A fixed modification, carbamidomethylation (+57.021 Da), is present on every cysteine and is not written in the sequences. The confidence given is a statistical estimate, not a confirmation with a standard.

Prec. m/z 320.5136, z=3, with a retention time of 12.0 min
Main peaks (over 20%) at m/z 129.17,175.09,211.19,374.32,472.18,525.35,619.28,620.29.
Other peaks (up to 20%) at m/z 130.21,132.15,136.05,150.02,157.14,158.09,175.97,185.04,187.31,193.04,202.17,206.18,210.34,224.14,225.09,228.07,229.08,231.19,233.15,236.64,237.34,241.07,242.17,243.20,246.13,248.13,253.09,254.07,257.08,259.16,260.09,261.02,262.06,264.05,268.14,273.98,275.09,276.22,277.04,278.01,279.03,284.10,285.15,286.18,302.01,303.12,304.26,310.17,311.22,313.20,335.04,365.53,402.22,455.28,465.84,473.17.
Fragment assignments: y1 175.09, y2 335.04, y3 472.18, y4 619.28, y4^2 310.17, y5^2 374.32, y1-17 158.09, y3 13C 473.17, y4 13C 620.29
Assignment: VLKFHCR
Estimated confidence: 0.99
Runners-up: none in contention
PTMs: only the fixed ones
Chemical formula: C43H70N14O9S
Bonds covered: 5 of 6
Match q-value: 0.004
Measured neutral mass: 958.519 Da
Peptide ends: one end was not made by the enzyme
Residues the ladder does not order: V1-L2

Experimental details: Sampled organism(s): Sus scrofa domesticus. The study asks which proteins in seminal plasma extracellular vesicles relate to sperm motility in boars. Eight Duroc boars were split into high and low sperm motility groups (four each), and vesicle proteomes were compared by label-free LC-MS/MS alongside whole-transcriptome sequencing. Sample details: strain: Duroc; material: seminal plasma extracellular vesicles; method: nano-LC C18, Orbitrap Fusion Lumos, positive mode, data-dependent acquisition. The digest was prepared with trypsin. The data were collected using HCD fragmentation. Fragments were measured at unit resolution, so match them within 0.5 m/z.